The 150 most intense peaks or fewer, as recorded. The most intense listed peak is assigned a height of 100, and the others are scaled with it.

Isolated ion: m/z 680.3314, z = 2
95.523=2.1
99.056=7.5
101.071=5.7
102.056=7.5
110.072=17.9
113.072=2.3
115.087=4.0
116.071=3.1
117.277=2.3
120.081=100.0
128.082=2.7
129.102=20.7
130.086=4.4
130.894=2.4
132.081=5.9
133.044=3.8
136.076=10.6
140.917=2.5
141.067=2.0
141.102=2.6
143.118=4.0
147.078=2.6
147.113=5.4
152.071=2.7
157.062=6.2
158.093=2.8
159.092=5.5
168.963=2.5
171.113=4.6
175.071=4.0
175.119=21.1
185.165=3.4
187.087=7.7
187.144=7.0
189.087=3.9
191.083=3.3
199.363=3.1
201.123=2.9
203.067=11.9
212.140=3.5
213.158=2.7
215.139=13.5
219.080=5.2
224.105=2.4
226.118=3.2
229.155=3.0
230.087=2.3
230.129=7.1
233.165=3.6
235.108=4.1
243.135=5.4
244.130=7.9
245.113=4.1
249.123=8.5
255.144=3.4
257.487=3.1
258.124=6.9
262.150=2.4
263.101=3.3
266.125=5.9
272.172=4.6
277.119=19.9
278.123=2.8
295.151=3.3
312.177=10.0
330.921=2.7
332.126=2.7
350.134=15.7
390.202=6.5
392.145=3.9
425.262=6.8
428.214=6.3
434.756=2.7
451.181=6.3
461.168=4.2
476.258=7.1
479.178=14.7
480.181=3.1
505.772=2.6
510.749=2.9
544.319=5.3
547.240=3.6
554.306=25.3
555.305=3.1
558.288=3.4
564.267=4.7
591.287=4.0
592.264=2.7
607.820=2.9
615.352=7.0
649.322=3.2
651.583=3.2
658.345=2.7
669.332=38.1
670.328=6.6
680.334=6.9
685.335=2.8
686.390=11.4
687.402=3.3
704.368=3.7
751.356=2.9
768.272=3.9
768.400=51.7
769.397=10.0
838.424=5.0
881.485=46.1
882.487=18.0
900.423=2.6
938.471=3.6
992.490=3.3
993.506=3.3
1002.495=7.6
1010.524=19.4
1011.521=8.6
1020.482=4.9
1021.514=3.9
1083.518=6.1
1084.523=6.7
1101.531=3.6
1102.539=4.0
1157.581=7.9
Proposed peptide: SDFELVDELHR (confidence 0.99)
PTMs: none | Formula: C59H90N16O21 | Theoretical neutral mass: 1358.6466 Da | Share of listed intensity explained: 60% | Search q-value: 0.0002 | Measured neutral mass: 1358.648 Da | Order taken from the database: S1-D2
Fragment assignments:
120.081	F immonium
768.400	y6
881.485	y7
669.332	y5
554.306	y4
175.119	y1
277.119	internal FE
1010.524	y8
882.487	y7 iso1
110.072	H immonium
350.134	b3
479.178	b4
215.139	internal EL-CO
203.067	b2
769.397	y6 iso1
312.177	y2
1011.521	y8 iso1
249.123	internal FE-CO
102.056	E immonium
680.334	p^2
425.262	y3
390.202	internal FEL
451.181	a4
243.135	internal EL
564.267	a5
461.168	b4-H2O
235.108	internal DF-CO
175.071	a2
392.145	internal DFE
185.165	internal LV-CO
993.506	y8-NH3
295.151	y2-NH3
263.101	internal DF
480.181	b4 iso1
555.305	y4 iso1
278.123	internal FE iso1
158.093	y1-NH3
332.126	b3-H2O
592.264	b5
213.158	internal LV
505.772	y8^2

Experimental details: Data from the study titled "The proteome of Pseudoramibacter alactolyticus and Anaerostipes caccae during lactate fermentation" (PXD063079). Species in the dataset: Anaerostipes caccae and Pseudoramibacter alactolyticus. The protein sample was treated with trypsin for digestion. Fragmentation was carried out by HCD, with Q Exactive as the instrument.